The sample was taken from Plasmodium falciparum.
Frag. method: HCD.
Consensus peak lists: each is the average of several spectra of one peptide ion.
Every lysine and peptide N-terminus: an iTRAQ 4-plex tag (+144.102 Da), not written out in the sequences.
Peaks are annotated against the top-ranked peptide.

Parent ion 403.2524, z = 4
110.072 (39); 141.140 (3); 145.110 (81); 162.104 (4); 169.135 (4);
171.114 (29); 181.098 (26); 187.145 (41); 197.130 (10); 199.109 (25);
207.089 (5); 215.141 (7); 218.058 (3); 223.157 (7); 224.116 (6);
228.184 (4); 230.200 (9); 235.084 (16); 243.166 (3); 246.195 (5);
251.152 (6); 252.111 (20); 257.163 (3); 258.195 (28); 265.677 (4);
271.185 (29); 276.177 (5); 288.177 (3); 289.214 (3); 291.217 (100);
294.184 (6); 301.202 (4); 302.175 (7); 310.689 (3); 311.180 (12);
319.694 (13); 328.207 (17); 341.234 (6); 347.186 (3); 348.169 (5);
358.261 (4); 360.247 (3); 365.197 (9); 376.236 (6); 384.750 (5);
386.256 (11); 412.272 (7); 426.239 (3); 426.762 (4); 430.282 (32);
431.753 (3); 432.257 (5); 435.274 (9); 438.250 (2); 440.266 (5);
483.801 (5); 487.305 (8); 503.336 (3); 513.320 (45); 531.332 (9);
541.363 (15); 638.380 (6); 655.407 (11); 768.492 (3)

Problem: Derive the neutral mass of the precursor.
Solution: In daltons, 1608.980, from (m/z − 1.00728) × 4.

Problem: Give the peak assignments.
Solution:
110.072: imm H
145.110: tag ion
171.114: internal PT-CO
181.098: internal PT-H2O
187.145: internal TL-CO
197.130: internal TL-H2O
199.109: internal PT
215.141: internal TL
223.157: internal HL-CO
224.116: internal NH-CO
230.200: a1
251.152: internal HL
252.111: internal NH
258.195: b1
271.185: y3 2+
291.217: y1
319.694: y4-NH3 2+
328.207: y4 2+
341.234: b2-H2O
365.197: internal INH
376.236: y5-NH3 2+
384.750: y5 2+
412.272: b3-H2O
426.239: internal PTIN
426.762: y6-NH3 2+
430.282: b3
435.274: y6 2+
483.801: y7 2+
503.336: a4
513.320: b4-H2O
531.332: b4
541.363: y3
638.380: y4-NH3
655.407: y4
768.492: y5

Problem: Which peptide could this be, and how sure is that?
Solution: ITATLPTINHLK
Estimated probability: 0.99

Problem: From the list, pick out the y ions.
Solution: y1, y3, y4, y5, y6 and y7.

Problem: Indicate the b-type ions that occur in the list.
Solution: b1, b3 and b4.

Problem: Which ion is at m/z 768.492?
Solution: You are looking at y5 at m/z 768.492, which corresponds to the last 5 residues (INHLK), charge 1+.